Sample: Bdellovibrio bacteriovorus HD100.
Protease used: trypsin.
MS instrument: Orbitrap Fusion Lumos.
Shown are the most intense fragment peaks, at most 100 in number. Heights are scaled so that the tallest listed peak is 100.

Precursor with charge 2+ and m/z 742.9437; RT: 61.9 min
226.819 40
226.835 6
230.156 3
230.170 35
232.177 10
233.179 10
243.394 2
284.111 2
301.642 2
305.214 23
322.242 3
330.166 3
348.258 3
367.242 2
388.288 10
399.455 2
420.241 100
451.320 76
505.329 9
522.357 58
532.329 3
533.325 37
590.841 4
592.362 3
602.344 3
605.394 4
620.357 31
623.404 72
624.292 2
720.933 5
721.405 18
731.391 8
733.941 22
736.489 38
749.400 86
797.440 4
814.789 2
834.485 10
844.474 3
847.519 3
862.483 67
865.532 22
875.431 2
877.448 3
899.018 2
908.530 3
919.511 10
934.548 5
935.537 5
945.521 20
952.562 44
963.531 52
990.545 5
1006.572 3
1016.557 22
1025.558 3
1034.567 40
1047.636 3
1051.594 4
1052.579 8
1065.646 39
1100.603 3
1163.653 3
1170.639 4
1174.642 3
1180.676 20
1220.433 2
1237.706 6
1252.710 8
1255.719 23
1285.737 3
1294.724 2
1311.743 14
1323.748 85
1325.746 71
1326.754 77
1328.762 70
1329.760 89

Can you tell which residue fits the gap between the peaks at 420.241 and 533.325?
A gap of 113.084 fits leucine or isoleucine (L/I), residue mass 113.084.

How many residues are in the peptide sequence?
Length: 8 residues.

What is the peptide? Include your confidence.
(tmtpro)-DISELTAK(tmtpro) - 99%

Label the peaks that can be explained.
[(420.241, "b1"), (749.400, "b4"), (451.320, "y1"), (623.404, "y3"), (862.483, "b5"), (522.357, "y2"), (963.531, "b6"), (952.562, "y6"), (1034.567, "b7"), (1065.646, "y7"), (736.489, "y4"), (533.325, "b2"), (620.357, "b3"), (305.214, "intact tag"), (733.941, "prec-H2O 2+"), (1016.557, "b7-H2O"), (865.532, "y5"), (945.521, "b6-H2O"), (721.405, "a4"), (834.485, "a5"), (505.329, "a2"), (731.391, "b4-H2O"), (935.537, "y6-NH3"), (934.548, "y6-H2O"), (605.394, "y3-H2O"), (1047.636, "y7-H2O"), (847.519, "y5-H2O"), (592.362, "a3"), (602.344, "b3-H2O"), (844.474, "b5-H2O"), (1006.572, "a7"), (330.166, "ISE internal")]

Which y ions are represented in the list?
y1, y2, y3, y4, y5, y6 and y7.